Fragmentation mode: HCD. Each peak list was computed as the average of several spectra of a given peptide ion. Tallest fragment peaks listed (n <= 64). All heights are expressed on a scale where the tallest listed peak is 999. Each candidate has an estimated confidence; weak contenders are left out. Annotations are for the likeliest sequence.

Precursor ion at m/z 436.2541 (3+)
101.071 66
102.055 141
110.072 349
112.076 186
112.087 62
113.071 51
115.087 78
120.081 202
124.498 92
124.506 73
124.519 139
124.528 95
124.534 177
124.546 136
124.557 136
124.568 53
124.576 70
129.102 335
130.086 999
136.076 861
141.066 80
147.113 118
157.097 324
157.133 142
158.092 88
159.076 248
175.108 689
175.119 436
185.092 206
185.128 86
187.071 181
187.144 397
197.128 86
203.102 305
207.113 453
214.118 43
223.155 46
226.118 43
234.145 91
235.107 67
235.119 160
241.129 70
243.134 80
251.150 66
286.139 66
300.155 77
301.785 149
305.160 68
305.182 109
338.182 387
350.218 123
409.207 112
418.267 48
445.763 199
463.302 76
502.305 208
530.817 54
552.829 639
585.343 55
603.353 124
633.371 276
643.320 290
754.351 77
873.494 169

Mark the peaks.
175.12 = y1, 633.37 = y5, 445.76 = y7^2, 502.31 = y8^2, 552.83 = y9^2, 603.35 = y10^2, 203.10 = b2, 158.09 = y1-NH3, 305.16 = y2-NH3, 873.49 = y7-NH3, 185.09 = b2-H2O, 286.14 = b3-H2O, 175.11 = a2, 112.09 = imm(R-NH3), 120.08 = imm(F)

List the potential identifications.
{"TTTITRPTLFR": 0.99}

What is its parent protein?
AMP nucleosidase (amn, P0AE12), residues 84 to 94.